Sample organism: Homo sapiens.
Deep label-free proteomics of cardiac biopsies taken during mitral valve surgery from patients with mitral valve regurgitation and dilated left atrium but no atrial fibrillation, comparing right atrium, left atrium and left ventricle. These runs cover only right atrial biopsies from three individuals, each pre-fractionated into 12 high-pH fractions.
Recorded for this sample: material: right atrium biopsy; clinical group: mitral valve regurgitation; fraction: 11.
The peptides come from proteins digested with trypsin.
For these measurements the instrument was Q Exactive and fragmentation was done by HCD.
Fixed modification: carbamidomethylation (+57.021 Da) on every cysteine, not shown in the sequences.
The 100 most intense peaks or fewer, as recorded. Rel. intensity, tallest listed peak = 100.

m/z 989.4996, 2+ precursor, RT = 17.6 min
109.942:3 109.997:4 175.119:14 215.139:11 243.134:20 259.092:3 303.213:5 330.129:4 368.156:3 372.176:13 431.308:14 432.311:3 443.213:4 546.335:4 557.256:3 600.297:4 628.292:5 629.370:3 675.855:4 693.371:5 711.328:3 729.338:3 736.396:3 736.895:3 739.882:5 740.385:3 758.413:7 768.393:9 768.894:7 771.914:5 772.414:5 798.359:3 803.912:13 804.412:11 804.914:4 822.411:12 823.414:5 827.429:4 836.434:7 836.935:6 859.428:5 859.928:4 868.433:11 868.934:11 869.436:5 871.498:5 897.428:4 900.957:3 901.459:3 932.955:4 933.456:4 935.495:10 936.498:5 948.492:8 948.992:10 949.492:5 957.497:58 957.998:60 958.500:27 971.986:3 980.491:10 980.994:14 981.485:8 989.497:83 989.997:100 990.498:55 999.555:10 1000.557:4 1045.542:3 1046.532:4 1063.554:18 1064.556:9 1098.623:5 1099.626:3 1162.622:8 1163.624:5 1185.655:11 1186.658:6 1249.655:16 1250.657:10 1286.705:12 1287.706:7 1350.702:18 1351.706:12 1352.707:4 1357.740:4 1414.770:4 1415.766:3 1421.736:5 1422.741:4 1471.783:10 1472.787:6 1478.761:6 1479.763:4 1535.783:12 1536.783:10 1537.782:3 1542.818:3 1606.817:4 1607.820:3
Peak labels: y1 at 175.119 | a2 at 215.139 | b2 at 243.134 | internal-EE at 259.092 | y2 at 303.213 | internal-EEA at 330.129 | b3 at 372.176 | y3 at 431.308 | y3 M+1 at 432.311 | b4 at 443.213 | y4 at 546.335 | b6 at 557.256 | a7 at 600.297 | b7 at 628.292 | y5-64 at 629.370 | y11(2+) at 675.855 | y5 at 693.371 | b8-18 at 711.328 | b8 at 729.338 | y14-64(2+) at 736.396 | y14-64(2+) M+1 at 736.895 | y13(2+) at 739.882 | y13(2+) M+1 at 740.385 | y6-64 at 758.413 | y14(2+) at 768.393 | y14(2+) M+1 at 768.894 | y15-64(2+) at 771.914 | y15-64(2+) M+1 at 772.414 | b9-18 at 798.359 | y15(2+) at 803.912 | y15(2+) M+1 at 804.412 | y15(2+) M+2 at 804.914 | y6 at 822.411 | y6 M+1 at 823.414 | y16-64(2+) at 836.434 | y16-64(2+) M+1 at 836.935 | y16-18(2+) at 859.428 | y16-18(2+) M+1 at 859.928 | y16(2+) at 868.433 | y16(2+) M+1 at 868.934 | y16(2+) M+2 at 869.436 | y7-64 at 871.498 | b10-18 at 897.428 | y17-64(2+) at 900.957 | y17-64(2+) M+1 at 901.459 | y17(2+) at 932.955 | y17(2+) M+1 at 933.456 | y7 at 935.495 | y7 M+1 at 936.498 | parent-64(2+) at 957.497 | parent-64(2+) M+1 at 957.998 | parent-64(2+) M+2 at 958.500 | parent-18(2+) at 980.491 | parent-18(2+) M+1 at 980.994 | parent(2+) at 989.497 | parent(2+) M+1 at 989.997 | parent(2+) M+2 at 990.498 | y8-64 at 999.555 | y8-64 M+1 at 1000.557 | y8-18 at 1045.542 | y8-17 at 1046.532 | y8 at 1063.554 | y8 M+1 at 1064.556 | y9-64 at 1098.623 | y9-64 M+1 at 1099.626 | y9 at 1162.622 | y9 M+1 at 1163.624 | y10-64 at 1185.655 | y10-64 M+1 at 1186.658 | y10 at 1249.655 | y10 M+1 at 1250.657 | y11-64 at 1286.705 | y11-64 M+1 at 1287.706 | y11 at 1350.702 | y11 M+1 at 1351.706 | y11 M+2 at 1352.707 | y12-64 at 1357.740 | y13-64 at 1414.770 | y13-64 M+1 at 1415.766 | y12 at 1421.736 | y12 M+1 at 1422.741 | y14-64 at 1471.783 | y14-64 M+1 at 1472.787 | y13 at 1478.761 | y13 M+1 at 1479.763 | y14 at 1535.783 | y14 M+1 at 1536.783 | y14 M+2 at 1537.782 | y15-64 at 1542.818 | y15 at 1606.817 | y15 M+1 at 1607.820
Interpretation: LEEAGGATSVQIEM[+15.9949]N[+0.9840]KKR
Confidence: confident
Close rivals: none
Formula: C81H140N24O31S
Calculated mass: 1976.9837 Da
Mass error: +0.5 ppm
Bonds covered: 17 of 17
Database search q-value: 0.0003
Neutral mass: 1976.985 Da